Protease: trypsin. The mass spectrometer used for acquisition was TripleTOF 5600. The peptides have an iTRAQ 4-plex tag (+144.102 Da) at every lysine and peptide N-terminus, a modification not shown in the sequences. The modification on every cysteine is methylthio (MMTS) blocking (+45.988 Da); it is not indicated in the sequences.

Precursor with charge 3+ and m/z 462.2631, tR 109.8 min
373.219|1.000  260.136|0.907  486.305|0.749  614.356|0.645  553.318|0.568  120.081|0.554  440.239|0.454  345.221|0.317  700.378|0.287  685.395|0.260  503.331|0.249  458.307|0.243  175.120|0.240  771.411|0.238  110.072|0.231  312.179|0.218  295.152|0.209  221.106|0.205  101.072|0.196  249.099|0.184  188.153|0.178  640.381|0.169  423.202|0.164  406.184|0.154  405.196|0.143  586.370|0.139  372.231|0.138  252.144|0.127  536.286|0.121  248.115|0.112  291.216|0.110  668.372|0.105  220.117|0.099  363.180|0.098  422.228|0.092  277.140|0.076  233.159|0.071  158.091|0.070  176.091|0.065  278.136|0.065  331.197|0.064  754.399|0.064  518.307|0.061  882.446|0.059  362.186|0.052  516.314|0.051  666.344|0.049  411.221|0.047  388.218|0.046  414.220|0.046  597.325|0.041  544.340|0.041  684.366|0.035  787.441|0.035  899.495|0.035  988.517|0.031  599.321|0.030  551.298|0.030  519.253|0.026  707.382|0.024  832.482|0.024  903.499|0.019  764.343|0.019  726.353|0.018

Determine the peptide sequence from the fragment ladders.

The precursor is at m/z 462.2631, its charge is 3+, and its neutral mass is 1383.767 Da.

y series, read from the C-terminus, beginning at water plus a proton (19.018):
y1 175.120: +156.102 = R
y2 312.179: +137.059 = H
y3 440.239: +128.060 = Q
y4 553.318: +113.079 = L/I
y5 700.378: +147.060 = F
Last y -> MH+ (whole peptide): 684.40 = a gap (residues unknown)

Reading the b ions from the N-terminus, with a proton (1.007) as the start:
b1 260.136: +259.129 = D with the terminal +144.10
b2 373.219: +113.083 = L/I
b3 486.305: +113.086 = L/I
b4 614.356: +128.051 = Q
b5 685.395: +71.039 = A
b6 832.482: +147.087 = F

Peptide matched to the spectrum: DLLQAFIQHR, computed mass 1383.774 Da. The steps do not tell L from I, so the letters chosen there are not shown by the ladders.

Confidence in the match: 99%
Fragment assignments: {"b2": 373.22, "b1": 260.14, "b3": 486.31, "b4": 614.36, "y4": 553.32, "Imm-F": 120.08, "y3": 440.24, "a2": 345.22, "y5": 700.38, "b5": 685.40, "a3": 458.31, "y1": 175.12, "Imm-H": 110.07, "y2": 312.18, "y2-NH3": 295.15, "Imm-Q": 101.07, "y3-NH3": 423.20, "a4": 586.37, "y4-NH3": 536.29, "b5-NH3": 668.37, "y3-H2O": 422.23, "y1-NH3": 158.09, "y6-NH3": 754.40, "y7-NH3": 882.45, "b4-NH3": 597.33, "y7": 899.50, "b6": 832.48}